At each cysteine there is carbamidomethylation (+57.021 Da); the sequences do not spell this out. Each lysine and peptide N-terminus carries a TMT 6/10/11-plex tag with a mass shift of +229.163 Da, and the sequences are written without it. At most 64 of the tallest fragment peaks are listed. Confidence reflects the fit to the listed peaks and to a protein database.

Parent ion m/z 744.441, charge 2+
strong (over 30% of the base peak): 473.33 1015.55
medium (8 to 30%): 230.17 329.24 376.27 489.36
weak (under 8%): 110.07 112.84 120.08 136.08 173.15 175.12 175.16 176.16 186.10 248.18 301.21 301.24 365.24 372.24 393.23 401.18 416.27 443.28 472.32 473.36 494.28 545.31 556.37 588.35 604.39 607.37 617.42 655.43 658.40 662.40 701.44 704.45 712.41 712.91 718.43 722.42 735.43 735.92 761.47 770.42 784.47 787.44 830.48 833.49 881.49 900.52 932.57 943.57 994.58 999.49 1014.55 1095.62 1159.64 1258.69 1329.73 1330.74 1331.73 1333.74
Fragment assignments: y1 +K at 376.27 | y2 +P at 473.33 | y3 +D at 588.35 | y4 +L at 701.44 | y5 +E at 830.48 | y6 +I at 943.57 | y8 +SE at 1159.64 | b1 +V at 329.24 | b2 +S at 416.27 | b3 +E at 545.31 | b4 +I at 658.40 | b5 +E at 787.44 | b6 +L at 900.52 | b7 +D at 1015.55 | a1 at 301.24 | precursor-18^2 at 735.43 | precursor-17^2 at 735.92 | tag ion at 230.17
Shortlist:
* VSEIELDPK	99%
Molecular formula: C61[13C]8H116N12[15N]2O21
Calculated mass: 1486.8649 Da
Share of listed intensity explained: 66%
Protein's organism: Oceanidesulfovibrio marinus
Residues whose order the peaks leave open: none

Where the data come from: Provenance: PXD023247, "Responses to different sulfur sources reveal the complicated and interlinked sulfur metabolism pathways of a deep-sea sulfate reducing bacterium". The sample analysed here came from Oceanidesulfovibrio marinus. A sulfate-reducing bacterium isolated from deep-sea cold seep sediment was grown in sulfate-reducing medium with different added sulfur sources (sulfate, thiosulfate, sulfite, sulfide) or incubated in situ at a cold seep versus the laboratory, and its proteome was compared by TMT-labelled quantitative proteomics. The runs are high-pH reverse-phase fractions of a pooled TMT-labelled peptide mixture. Experimental condition: run type: fraction series; strain: CS1; material: cells. Protein digestion was performed with trypsin. Spectra from Q Exactive Plus, fragmentation method HCD.